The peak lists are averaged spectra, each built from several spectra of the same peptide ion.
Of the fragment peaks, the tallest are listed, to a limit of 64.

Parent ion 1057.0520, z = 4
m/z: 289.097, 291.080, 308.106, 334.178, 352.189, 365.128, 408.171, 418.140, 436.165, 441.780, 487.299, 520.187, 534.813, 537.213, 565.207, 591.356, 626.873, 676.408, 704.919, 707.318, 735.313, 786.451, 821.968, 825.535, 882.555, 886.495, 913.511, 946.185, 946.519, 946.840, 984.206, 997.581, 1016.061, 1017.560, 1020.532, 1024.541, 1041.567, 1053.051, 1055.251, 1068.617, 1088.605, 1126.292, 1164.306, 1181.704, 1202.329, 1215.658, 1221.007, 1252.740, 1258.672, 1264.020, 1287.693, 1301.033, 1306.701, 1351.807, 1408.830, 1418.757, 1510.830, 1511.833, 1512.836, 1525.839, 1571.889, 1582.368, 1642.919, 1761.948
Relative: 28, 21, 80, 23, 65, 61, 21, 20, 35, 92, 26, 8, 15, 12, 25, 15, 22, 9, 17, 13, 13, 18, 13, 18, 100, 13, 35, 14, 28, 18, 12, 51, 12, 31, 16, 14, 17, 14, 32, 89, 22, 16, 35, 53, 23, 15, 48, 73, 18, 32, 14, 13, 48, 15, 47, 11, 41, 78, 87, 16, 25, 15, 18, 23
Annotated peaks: y5 = 487.299, y8 +PLK = 825.535, y9 +G = 882.555, y9^2 = 441.780, y10 +D = 997.581, y11 +A = 1068.617, y11^2 = 534.813, y12 +I = 1181.704, y12^2 = 591.356, y13 +A = 1252.740, y13^2 = 626.873, y14 +V = 1351.807, y14^2 = 676.408, y15 +G = 1408.830, y15^2 = 704.919, y16 +Y = 1571.889, y16^2 = 786.451, y17 +A = 1642.919, y17^2 = 821.968, y27^2 = 1418.757, y27^3 = 946.185, y29^2 +TL = 1525.839, y29^3 = 1017.560, y30^2 +I = 1582.368, y30^3 = 1055.251, y32^3 +NV = 1126.292, y33^3 +N = 1164.306, y35^3 +GL = 1221.007, y36^3 +E = 1264.020, y37^3 +A = 1287.693, y38^3 +G = 1306.701, b2 +FC(+57.02) = 308.106, b3 +G = 365.128, b4 +A = 436.165, b5 +E = 565.207, b7 +GL = 735.313, a4 = 408.171, a5 = 537.213, a7 = 707.318, int(C(+57.02)GA) = 289.097, int(C(+57.02)GAE) = 418.140, y27^3+i = 946.519, y27^3+2i = 946.840
Sequence: FC(+57.02)GAEGLNNVITLSTFRNAEFLQAYGVAIADGPLKGLAAR - 0.99
Mods: carbamidomethylation on C2 | From protein: Thiol peroxidase (tpx, P0A862) | Protein's organism: Escherichia coli | Residues the ladder does not order: F1-C2, G6-L7, N9-V10, T12-L13, S14-Q23, P33-K35, G36-R40

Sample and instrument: The sample was prepared from Escherichia coli. Fragmentation = HCD.